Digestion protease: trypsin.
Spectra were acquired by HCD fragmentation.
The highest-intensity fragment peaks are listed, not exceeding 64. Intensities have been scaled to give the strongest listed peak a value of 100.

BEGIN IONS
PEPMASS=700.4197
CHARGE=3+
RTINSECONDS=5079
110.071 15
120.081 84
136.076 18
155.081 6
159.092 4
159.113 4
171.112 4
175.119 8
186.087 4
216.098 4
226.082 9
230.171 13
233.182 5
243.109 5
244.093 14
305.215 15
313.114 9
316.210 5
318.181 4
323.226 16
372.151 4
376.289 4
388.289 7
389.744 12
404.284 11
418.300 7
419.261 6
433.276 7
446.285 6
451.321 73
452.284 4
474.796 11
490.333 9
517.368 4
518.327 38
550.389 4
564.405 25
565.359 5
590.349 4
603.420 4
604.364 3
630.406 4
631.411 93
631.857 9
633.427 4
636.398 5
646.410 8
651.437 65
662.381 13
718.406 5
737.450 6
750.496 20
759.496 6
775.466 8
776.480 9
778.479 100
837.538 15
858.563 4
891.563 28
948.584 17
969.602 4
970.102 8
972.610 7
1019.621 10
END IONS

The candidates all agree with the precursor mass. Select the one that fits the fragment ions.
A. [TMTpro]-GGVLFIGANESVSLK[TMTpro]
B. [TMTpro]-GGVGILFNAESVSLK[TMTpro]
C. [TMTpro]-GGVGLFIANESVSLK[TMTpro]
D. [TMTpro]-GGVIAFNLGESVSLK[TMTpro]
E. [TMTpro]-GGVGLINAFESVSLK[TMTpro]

Answer: A
Ion matches (b and y): 11 for A, 8 for B, 9 for C, 8 for D and 7 for E.

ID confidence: almost certain, 99%
What each peak is:
120.081 Imm-F
171.112 int. IG
186.087 int. AN
216.098 int. NE-CO
226.082 int. NE-H2O
243.109 int. GAN
244.093 int. NE
305.215 intact tag
318.181 int. FIG
372.151 int. GANE
419.261 b2
451.321 y1
490.333 a3
518.327 b3
564.405 y2
603.420 a4
631.411 b4
633.427 y3-H2O
651.437 y3
778.479 b5
837.538 y5
891.563 b6
948.584 b7
1019.621 b8